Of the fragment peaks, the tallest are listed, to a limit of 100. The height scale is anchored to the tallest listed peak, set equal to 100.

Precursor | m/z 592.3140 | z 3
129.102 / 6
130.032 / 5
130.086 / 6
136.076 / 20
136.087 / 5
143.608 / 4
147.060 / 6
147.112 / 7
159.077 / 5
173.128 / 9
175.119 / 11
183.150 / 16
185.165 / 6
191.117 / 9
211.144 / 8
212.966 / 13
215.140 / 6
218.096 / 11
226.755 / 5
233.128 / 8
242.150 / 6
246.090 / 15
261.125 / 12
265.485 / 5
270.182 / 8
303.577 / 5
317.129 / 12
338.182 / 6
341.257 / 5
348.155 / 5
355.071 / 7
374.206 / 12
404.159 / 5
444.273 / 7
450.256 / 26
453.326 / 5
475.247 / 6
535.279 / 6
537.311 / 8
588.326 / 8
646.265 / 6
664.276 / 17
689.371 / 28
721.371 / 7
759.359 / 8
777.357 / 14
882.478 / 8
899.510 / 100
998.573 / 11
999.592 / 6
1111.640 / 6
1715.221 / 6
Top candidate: C(pam)AASPYLVPLTLHYR
Confidence: secure, 99%
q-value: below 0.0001; Protein: Uridine diphosphate glucose pyrophosphatase NUDT14 (NUDT14, Q05B60); Location: 12-26; Precursor neutral mass: 1773.920 Da; Order not fixed by the main ion series: C1-A2, P5-Y6, P9-L10
Peak labels:
136.076 imm(Y)
147.060 a1
159.077 internal AS
175.119 y1
183.150 internal PL-CO
211.144 internal PL
215.140 internal LT
218.096 a2
233.128 internal PY-CO
246.090 b2
261.125 internal PY
317.129 b3
338.182 y2
348.155 internal SPY
374.206 internal PYL
404.159 b4
450.256 y7²⁺
475.247 y3
588.326 y4
646.265 b6-H2O
664.276 b6
689.371 y5
777.357 b7
882.478 y7-NH3
899.510 y7
998.573 y8

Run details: The sample analysed here came from Bos taurus. Conditions of this sample: strain: German Holstein; material: kidney cortex and medulla; medium: total mixed ration, 15% crude protein. The proteins had been digested by trypsin. MS/MS acquired on Q Exactive HF.